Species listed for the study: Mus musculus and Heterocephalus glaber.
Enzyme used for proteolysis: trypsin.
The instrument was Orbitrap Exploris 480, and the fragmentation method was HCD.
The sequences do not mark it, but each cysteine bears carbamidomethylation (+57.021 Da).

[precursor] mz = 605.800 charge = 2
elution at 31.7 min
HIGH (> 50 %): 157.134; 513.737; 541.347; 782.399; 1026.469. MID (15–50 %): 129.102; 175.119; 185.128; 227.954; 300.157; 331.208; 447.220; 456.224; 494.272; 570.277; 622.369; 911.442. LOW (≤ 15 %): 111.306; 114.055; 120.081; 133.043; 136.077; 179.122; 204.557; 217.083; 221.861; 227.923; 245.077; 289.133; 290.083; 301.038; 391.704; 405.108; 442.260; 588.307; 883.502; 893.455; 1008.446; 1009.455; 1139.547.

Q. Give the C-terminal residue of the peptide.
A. R, arginine.

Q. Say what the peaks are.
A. 133.043 imm C(cam) | 136.077 imm Y | 157.134 a2 | 175.119 y1 | 185.128 b2 | 217.083 internal-DE-CO | 245.077 internal-DE | 289.133 internal-CK | 290.083 internal-EC | 300.157 b3 | 331.208 y3 | 391.704 y6^2+ | 405.108 internal-DEC | 447.220 y7-H2O^2+ | 456.224 y7^2+ | 494.272 y4 | 513.737 y8^2+ | 570.277 y9^2+ | 622.369 y5 | 782.399 y6 | 911.442 y7 | 1008.446 y8-H2O | 1009.455 y8-H2O iso1 | 1026.469 y8 | 1139.547 y9

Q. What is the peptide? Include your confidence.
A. {"ALDECKYGVR": "99%"}

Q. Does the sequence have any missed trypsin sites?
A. 1; cleavage was missed after K6.

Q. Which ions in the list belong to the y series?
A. y1, y3, y4, y5, y6, y7, y8 and y9.

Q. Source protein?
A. Dehydrogenase/reductase SDR family member 4 (HSD17B14, G5BAH2, Heterocephalus glaber), residues 169 to 178.